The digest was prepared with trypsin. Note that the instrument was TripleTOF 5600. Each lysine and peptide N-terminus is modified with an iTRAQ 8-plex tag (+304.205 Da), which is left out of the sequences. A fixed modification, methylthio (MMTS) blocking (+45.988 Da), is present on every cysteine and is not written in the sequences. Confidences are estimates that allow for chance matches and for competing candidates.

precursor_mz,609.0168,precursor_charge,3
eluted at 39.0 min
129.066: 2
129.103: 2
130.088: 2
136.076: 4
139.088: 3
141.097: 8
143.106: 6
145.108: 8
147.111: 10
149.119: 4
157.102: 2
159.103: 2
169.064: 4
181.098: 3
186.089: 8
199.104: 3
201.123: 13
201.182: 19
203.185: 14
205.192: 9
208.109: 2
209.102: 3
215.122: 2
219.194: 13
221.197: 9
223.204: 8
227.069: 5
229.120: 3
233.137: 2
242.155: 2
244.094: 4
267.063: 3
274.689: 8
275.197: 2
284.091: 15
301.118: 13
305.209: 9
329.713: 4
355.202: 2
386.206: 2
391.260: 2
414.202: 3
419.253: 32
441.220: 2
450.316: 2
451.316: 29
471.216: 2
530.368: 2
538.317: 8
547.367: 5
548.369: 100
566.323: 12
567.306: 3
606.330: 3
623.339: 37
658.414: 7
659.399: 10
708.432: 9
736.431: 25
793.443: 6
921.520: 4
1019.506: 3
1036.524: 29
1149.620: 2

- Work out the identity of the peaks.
  451.316 = y1 +K | 548.369 = y2 +P | 274.689 = y2 2+ | 419.253 = b1 +N | 566.323 = b2 +F | 623.339 = b3 +G | 736.431 = b4 +I | 793.443 = b5 +G | 921.520 = b6 +Q | 1036.524 = b7 +D | 1149.620 = b8 +I | 658.414 = y3-H2O | 659.399 = y3-NH3 | 606.330 = b3-NH3 | 1019.506 = b7-NH3 | 391.260 = a1 | 708.432 = a4 | 244.094 = internal-QD | 305.209 = cleaved tag

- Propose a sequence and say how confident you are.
  1. NFGIGQDIQPK, probability 99%